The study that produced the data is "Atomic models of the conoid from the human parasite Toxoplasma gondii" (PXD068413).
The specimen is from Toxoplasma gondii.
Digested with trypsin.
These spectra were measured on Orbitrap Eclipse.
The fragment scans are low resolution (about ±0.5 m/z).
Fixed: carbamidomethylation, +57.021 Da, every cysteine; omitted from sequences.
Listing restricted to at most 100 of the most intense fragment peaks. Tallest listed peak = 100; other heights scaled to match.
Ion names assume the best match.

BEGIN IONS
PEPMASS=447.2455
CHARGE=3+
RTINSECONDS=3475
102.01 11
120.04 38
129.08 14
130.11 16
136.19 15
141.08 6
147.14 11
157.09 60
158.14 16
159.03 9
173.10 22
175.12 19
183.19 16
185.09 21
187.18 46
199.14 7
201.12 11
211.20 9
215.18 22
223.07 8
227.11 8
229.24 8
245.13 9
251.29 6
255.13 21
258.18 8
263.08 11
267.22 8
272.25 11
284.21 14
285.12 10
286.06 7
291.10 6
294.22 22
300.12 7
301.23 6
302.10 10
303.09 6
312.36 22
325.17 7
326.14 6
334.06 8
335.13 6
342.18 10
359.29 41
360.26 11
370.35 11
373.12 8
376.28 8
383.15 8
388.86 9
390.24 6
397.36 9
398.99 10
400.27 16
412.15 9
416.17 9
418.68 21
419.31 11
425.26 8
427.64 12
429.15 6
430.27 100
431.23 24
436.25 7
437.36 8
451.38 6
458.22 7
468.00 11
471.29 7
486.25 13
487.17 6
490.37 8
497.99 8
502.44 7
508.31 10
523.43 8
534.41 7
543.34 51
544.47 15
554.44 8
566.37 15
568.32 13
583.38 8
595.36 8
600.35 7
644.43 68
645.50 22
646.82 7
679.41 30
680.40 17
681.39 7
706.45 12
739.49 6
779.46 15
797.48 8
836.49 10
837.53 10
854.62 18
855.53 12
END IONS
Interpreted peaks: 175.12 -> y1 +R | 359.29 -> y3 +SP | 430.27 -> y4 +A | 543.34 -> y5 +L | 644.43 -> y6 +T | 854.62 -> y8 +PL | 185.09 -> b2 +AL | 300.12 -> b3 +D | 486.25 -> b5 +GE | 797.48 -> b8 +PLT | 255.13 -> y2-NH3 | 342.18 -> y3-NH3 | 739.49 -> y7-H2O | 779.46 -> b8-H2O | 390.24 -> b8-H2O²⁺ | 458.22 -> a5 | 157.09 -> y1-H2O or a2 | 583.38 -> b6 or b12²⁺ | 360.26 -> y3 isotope | 431.23 -> y4 isotope | 544.47 -> y5 isotope | 645.50 -> y6 isotope | 855.53 -> y8 isotope
Peptide: ALDGEPLTLASPR (99%)
PTMs: none
Formula: C58H98N16O20
Mass error: +0.3 ppm
From protein: Uncharacterized protein (TGME49_244470, S8GFE9)
Order taken from the database: A1-L2, G4-E5, P6-L7, S11-P12